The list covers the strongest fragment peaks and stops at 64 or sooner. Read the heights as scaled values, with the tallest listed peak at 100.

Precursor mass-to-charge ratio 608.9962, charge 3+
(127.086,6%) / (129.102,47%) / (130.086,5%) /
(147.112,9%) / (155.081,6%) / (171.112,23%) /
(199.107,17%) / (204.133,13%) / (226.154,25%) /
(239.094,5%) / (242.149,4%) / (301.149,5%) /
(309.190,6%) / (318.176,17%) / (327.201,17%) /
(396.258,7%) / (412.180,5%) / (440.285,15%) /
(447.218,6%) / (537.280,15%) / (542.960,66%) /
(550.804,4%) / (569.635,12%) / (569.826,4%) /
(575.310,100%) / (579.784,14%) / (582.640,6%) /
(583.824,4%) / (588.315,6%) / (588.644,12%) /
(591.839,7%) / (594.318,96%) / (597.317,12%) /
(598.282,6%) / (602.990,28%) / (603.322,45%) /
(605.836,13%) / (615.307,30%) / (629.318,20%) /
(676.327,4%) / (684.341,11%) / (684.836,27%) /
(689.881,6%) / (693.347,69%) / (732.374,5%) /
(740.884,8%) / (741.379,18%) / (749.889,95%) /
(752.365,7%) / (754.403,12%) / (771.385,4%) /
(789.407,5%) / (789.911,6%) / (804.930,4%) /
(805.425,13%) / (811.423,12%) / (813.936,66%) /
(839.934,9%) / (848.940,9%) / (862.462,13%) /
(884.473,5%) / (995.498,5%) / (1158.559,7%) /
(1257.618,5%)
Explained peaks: 147.112 [y1] | 204.133 [y2] | 318.176 [y3] | 447.218 [y4] | 615.307 [y6] | 752.365 [y7] | 995.498 [y9] | 1158.559 [y10] | 579.784 [y10++] | 1257.618 [y11] | 629.318 [y11++] | 693.347 [y12++] | 749.889 [y13++] | 813.936 [y14++] | 542.960 [y14+++] | 862.462 [y15++] | 575.310 [y15+++] | 199.107 [b2] | 327.201 [b3] | 440.285 [b4] | 605.836 [b10++] | 689.881 [b12++] | 754.403 [b13++] | 811.423 [b14++] | 839.934 [b15++] | 129.102 [y1-H2O] | 130.086 [y1-NH3] | 301.149 [y3-NH3] | 598.282 [y6-NH3] | 684.341 [y12-H2O++] | 684.836 [y12-NH3++] | 740.884 [y13-H2O++] | 741.379 [y13-NH3++] | 804.930 [y14-H2O++] | 805.425 [y14-NH3++] | 309.190 [b3-H2O] | 597.317 [b10-NH3++] | 171.112 [a2] | 602.990 [precursor-H2O+++] | 603.322 [precursor-NH3+++] | 226.154 [PK internal] | 242.149 [IQ internal] | 412.180 [PAEN internal]
Shortlist:
  TPKIQVYSRHPAENGK | very high
PTMs: none
Chemical formula: C80H129N25O24
Calculated mass: 1823.9642 Da
Mass error: +1.4 ppm
Cleavages seen: 13 of 15
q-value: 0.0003
Order not fixed by the main ion series: S8-R9, P11-A12

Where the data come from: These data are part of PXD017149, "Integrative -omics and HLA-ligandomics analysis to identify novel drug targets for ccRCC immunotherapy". In terms of species, the sample is from Homo sapiens. The sample: material: tumor tissue; clinical group: clear cell renal cell carcinoma; extract: HLA class II peptides (Tü39 and L243 immunoprecipitation). Measurement was carried out with no protease digestion. Instrument and fragmentation method: LTQ Orbitrap, HCD.